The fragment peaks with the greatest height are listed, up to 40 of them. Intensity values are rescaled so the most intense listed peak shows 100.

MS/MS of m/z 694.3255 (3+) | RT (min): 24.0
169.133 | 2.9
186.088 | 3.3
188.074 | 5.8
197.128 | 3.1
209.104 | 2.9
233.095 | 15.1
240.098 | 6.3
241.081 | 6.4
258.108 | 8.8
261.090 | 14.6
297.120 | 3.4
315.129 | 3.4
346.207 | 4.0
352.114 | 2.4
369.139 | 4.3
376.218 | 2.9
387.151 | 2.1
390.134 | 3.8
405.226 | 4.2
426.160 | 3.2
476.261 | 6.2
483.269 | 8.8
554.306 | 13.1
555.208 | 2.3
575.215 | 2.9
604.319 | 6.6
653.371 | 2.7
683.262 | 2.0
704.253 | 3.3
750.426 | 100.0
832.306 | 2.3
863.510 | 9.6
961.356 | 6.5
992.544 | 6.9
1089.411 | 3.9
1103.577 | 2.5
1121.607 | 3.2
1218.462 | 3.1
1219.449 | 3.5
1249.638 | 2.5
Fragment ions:
mz,ion
346.207,y3 +AQK
483.269,y4 +H
554.306,y5 +A
653.371,y6 +V
750.426,y7 +P
863.510,y8 +I
992.544,y9 +E
1249.638,y11 +EQ
261.090,b2 +ME
390.134,b3 +E
575.215,b5 +GQ
704.253,b6 +E
832.306,b7 +Q
961.356,b8 +E
1089.411,b9 +Q
1218.462,b10 +E
1103.577,y10-17
233.095,a2
169.133,int(PV-28)
186.088,int(GQ)
197.128,int(PV)
209.104,int(AH)
240.098,int(QE-18)
258.108,int(QE)
297.120,int(EGQ-18)
315.129,int(EGQ)
369.139,int(EQE-18)
387.151,int(EQE)
405.226,int(PVAH)
476.261,int(PVAHA)
604.319,int(PVAHAQ)
Candidate sequences: {"MEEGQEQEQEIPVAHAQK": "99%"}
Chemical formula: C86H137N25O33S
Theoretical neutral mass: 2079.9531 Da
Error: +0.7 ppm
Matched intensity: 89%
Source protein: BTB domain-containing protein (SMACR_07310, A0A8S8ZHR1)
Residues: 461-478
Taxon: Sordaria macrospora
Observed mass: 2079.955 Da
Stretches of unproven order: M1-E2, G4-Q5, A16-K18

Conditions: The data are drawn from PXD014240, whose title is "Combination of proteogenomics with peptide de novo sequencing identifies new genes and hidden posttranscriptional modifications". Organism(s): Sordaria macrospora. Sample conditions: strain: R19027 (wild type); genotype: wild type; genome: PRJNA391581; material: mycelium; time: 7 days; medium: BMM liquid medium; method: trypsin digestion, pH 8. Enzyme: trypsin.